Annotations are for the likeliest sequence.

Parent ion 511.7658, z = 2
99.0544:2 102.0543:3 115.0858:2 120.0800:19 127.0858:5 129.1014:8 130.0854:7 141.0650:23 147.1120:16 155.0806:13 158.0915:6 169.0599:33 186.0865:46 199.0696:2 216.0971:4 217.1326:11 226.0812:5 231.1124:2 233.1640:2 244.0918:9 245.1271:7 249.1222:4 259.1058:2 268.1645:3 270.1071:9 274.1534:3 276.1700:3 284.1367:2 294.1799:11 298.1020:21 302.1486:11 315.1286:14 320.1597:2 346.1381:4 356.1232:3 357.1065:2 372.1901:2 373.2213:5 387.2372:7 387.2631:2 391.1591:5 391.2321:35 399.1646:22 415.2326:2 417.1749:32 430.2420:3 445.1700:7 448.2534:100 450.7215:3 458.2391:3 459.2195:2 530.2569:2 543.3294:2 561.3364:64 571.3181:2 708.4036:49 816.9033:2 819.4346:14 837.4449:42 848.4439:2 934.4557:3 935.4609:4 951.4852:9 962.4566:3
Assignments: 147.1120 (y1 +K); 294.1799 (y2 +F); 391.2321 (y3 +P); 448.2534 (y4 +G); 561.3364 (y5 +L); 708.4036 (y6 +F); 837.4449 (y7 +E); 951.4852 (y8 +N); 186.0865 (b2 +AN); 315.1286 (b3 +E); 129.1014 (y1-H2O); 130.0854 (y1-NH3); 276.1700 (y2-H2O); 373.2213 (y3-H2O); 430.2420 (y4-H2O); 819.4346 (y7-H2O); 934.4557 (y8-NH3); 169.0599 (b2-NH3); 298.1020 (b3-NH3); 445.1700 (b4-NH3); 158.0915 (a2); 127.0858 (internal-GP-CO); 155.0806 (internal-GP); 216.0971 (internal-NE-CO); 217.1326 (internal-PF-CO); 226.0812 (internal-NE-H2O); 244.0918 (internal-NE); 245.1271 (internal-PF); 268.1645 (internal-LGP); 302.1486 (internal-GPF); 391.1591 (internal-NEF); 415.2326 (internal-FLGP); 102.0543 (E immonium); 120.0800 (F immonium)
Sequence: ANEFLGPFK
Estimated confidence: high, 99%
Close rivals: none
Mods: none
Elemental formula: C49H71N11O13
Theoretical neutral mass: 1021.5233 Da
Intensity explained: 79%
Bond coverage: 8 of 8
Source protein: Limiting CO2-inducible protein B/C beta carbonyic anhydrase domain-containing protein (Fjoh_4605, A5FB11)
Position in protein: 62-70
Neutral mass: 1021.517 Da
Order not fixed by the main ion series: none

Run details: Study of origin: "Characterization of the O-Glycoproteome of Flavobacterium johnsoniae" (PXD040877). Origin (species): Flavobacterium johnsoniae UW101. Proteins were cut into peptides with trypsin. The spectra were recorded on Orbitrap Fusion Lumos.